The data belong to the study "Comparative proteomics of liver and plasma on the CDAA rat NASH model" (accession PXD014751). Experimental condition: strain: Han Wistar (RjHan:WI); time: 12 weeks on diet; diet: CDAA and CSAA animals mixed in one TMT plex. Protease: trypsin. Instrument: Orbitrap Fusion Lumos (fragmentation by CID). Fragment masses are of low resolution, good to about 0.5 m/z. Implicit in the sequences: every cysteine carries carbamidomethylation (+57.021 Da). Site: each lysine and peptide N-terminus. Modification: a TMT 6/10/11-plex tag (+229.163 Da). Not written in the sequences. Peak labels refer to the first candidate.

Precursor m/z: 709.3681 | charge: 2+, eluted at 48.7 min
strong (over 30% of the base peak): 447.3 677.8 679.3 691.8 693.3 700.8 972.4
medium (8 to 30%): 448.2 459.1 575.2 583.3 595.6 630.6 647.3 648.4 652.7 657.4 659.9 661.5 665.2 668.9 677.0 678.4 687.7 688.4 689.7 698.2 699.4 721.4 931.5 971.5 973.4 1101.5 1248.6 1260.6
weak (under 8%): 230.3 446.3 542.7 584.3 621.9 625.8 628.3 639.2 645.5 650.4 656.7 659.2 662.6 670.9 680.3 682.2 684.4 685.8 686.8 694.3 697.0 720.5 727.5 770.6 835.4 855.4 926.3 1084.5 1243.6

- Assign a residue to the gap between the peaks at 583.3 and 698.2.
  A residue mass of 115.0, that of aspartate (D), matches the observed gap of 114.9.

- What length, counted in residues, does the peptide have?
  Number of residues: 9.

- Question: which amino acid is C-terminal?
  Lysine (K).

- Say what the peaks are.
  447.3 -> y(2) | 720.5 -> y(5) | 835.4 -> y(6) | 972.4 -> y(7) | 1101.5 -> y(8) | 446.3 -> b(2) | 583.3 -> b(3) | 698.2 -> b(4) | 971.5 -> b(7) | 1084.5 -> y(8)-NH3 | 448.2 -> y(2)+i | 973.4 -> y(7)+i

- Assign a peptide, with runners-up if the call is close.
  SEHDASDAK
Confidence in the match: very likely, 95%